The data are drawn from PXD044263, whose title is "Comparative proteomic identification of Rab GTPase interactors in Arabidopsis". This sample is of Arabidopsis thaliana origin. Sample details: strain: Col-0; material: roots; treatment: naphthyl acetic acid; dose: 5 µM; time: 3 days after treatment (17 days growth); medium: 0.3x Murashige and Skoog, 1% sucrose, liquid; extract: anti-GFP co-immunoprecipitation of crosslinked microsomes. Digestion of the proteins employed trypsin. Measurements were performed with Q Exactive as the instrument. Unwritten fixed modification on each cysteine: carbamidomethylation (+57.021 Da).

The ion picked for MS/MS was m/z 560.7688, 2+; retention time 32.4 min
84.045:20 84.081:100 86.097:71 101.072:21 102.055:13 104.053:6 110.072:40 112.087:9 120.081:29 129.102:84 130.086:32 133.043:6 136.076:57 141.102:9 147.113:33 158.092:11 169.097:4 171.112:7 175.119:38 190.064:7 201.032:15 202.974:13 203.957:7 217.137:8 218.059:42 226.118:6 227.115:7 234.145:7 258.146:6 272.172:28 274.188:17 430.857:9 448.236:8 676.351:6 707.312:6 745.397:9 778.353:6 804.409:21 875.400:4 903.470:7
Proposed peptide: GCVGALDTAEK 99%
Modifications: only the fixed ones
Chemical formula: C45H77N13O18S
Theoretical neutral mass: 1119.5230 Da
Matched intensity: 55%
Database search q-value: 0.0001
Protein: UDP-glucuronate 4-epimerase 6 (GAE6, Q9LIS3)
Organism: Arabidopsis thaliana
Measured neutral mass: 1119.523 Da
Interpreted peaks:
84.045 20 imm. E-H2O
84.081 100 imm. K-NH3
86.097 71 imm. L/I
101.072 21 unknown
102.055 13 imm. E
104.053 6 unknown
110.072 40 unknown
112.087 9 unknown
120.081 29 unknown
129.102 84 y1-H2O
130.086 32 y1-NH3
133.043 6 imm. C(cam)
136.076 57 unknown
141.102 9 unknown
147.113 33 y1
158.092 11 unknown
169.097 4 unknown
171.112 7 unknown
175.119 38 unknown
190.064 7 a2
201.032 15 unknown
202.974 13 unknown
203.957 7 unknown
217.137 8 unknown
218.059 42 b2
226.118 6 unknown
227.115 7 unknown
234.145 7 unknown
258.146 6 y2-H2O
272.172 28 unknown
274.188 17 unknown
430.857 9 unknown
448.236 8 y4
676.351 6 y6
707.312 6 unknown
745.397 9 unknown
778.353 6 unknown
804.409 21 y8
875.400 4 unknown
903.470 7 y9